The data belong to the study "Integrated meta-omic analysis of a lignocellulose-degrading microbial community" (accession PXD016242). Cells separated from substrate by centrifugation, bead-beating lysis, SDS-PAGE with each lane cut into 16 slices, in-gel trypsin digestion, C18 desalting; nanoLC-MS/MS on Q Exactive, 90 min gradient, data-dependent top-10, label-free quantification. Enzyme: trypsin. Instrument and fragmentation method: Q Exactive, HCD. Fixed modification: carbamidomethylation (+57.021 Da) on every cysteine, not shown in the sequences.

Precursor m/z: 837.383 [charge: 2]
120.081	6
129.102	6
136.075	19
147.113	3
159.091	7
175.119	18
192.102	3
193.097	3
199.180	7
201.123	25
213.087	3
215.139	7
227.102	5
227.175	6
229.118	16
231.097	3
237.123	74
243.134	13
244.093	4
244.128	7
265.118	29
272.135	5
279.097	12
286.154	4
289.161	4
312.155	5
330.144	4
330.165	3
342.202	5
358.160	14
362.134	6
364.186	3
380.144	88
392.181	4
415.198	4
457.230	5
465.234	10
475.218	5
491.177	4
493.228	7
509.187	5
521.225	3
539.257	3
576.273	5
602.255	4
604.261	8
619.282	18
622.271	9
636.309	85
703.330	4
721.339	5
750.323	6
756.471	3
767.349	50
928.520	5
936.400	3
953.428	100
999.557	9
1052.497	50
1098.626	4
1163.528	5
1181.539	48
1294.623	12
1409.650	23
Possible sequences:
* TYDIEVWMPSYNR, probability 99%
PTMs: none
Theoretical neutral mass: 1672.7555 Da
Bond coverage: 10 of 12
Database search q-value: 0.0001
Source protein: Serine--tRNA ligase (serS, F4LTB8)
Residues: 334-346
Taxon: Tepidanaerobacter acetatoxydans
Observed mass: 1672.751 Da
Order taken from the database: T1-Y2, S10-Y11
Fragment matches:
y1 175.119
y2 289.161
y4 539.257
y5 636.309
y6 767.349
y7 953.428
y8 1052.497
y9 1181.539
y10 1294.623
y11 1409.650
b2 265.118
b3 380.144
b4 493.228
b5 622.271
b6 721.339
y2-NH3 272.135
y5-NH3 619.282
y6-NH3 750.323
y7-NH3 936.400
y9-H2O 1163.528
b3-H2O 362.134
b4-H2O 475.218
b5-H2O 604.261
b6-H2O 703.330
a2 237.123
a4 465.234
int DI-CO 201.123
int IE-CO 215.139
int DI 229.118
int IE 243.134
int YD 279.097
int VW 286.154
int IEV 342.202
int DIE 358.160
int YDI 392.181
int EVW 415.198
int DIEV 457.230
int YDIE 521.225
Imm-Y 136.075
Imm-W 159.091